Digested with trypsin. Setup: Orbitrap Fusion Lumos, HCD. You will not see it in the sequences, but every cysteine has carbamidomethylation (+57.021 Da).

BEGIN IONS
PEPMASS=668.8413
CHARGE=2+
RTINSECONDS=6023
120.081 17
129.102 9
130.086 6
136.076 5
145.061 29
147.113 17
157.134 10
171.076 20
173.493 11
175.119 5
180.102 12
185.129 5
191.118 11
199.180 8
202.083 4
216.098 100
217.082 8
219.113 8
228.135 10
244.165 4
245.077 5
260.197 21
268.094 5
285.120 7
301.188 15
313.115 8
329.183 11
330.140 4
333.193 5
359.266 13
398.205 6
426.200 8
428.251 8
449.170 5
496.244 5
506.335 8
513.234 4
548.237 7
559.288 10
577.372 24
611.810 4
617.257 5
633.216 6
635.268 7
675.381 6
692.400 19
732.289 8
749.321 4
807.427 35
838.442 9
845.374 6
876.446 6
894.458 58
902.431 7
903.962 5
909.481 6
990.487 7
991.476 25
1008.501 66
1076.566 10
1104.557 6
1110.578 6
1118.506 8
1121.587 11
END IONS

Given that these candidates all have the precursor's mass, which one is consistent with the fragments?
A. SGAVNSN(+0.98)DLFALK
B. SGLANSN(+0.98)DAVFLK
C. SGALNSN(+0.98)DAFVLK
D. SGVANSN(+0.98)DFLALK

Option C. Matched b and y ion counts: 5 for A, 10 for B, 13 for C and 3 for D.

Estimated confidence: 99%
Matched peaks:
- b3, 216.10
- y9, 1008.50
- y8, 894.46
- y7, 807.43
- b2, 145.06
- y9-NH3, 991.48
- y5, 577.37
- y2, 260.20
- y6, 692.40
- F immonium, 120.08
- y1, 147.11
- a4, 301.19
- y3, 359.27
- b4, 329.18
- internal AF-CO, 191.12
- y10, 1121.59
- internal AL-CO, 157.13
- internal LN, 228.14
- y1-H2O, 129.10
- y4, 506.34
- internal AF, 219.11
- b5-NH3, 426.20
- y9-H2O, 990.49
- y8-H2O, 876.45
- y1-NH3, 130.09
- y10-NH3, 1104.56
- y9-NH3++, 496.24
- internal AL, 185.13
- internal N(+0.98)DAF, 449.17
- internal NS, 202.08
- b6-NH3, 513.23